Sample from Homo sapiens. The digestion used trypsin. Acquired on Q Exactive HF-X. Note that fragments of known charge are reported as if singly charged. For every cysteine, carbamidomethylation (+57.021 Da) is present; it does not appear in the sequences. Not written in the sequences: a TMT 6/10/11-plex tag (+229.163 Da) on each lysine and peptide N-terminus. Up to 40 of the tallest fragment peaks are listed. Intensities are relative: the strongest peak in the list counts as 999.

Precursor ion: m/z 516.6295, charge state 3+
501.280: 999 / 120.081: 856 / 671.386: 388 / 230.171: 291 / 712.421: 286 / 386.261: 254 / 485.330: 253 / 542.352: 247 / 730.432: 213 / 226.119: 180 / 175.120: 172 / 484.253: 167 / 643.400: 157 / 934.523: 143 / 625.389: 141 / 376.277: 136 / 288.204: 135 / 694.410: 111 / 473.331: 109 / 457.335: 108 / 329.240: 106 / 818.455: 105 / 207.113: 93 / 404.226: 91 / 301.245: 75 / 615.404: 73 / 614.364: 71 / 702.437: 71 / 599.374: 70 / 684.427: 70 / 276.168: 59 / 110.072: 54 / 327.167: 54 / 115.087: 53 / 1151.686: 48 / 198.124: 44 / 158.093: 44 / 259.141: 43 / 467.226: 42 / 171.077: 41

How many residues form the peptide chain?
13 residues.

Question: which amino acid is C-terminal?
Residue: arginine (R).

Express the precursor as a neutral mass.
First m/z − 1.00728, then × 3: 1546.867 Da.

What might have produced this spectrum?
1. VGVGTSFGLPQTR (very high)

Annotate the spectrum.
120.081 [imm(F)], 158.093 [y1-NH3+], 175.120 [y1+], 198.124 [PQ-CO internal], 226.119 [PQ internal], 230.171 [tag ion], 259.141 [y2-NH3+], 276.168 [y2+], 301.245 [a1+], 327.167 [PQT internal], 329.240 [b1+], 386.261 [b2+], 404.226 [y3+], 457.335 [a3+], 484.253 [y4-NH3+], 485.330 [b3+], 501.280 [y4+], 542.352 [b4+], 614.364 [y5+], 615.404 [a5+], 625.389 [b5-H2O+], 643.400 [b5+], 671.386 [y6+], 702.437 [a6+], 712.421 [b6-H2O+], 730.432 [b6+], 818.455 [y7+], 934.523 [b8+]

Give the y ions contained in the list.
y1, y2, y3, y4, y5, y6 and y7.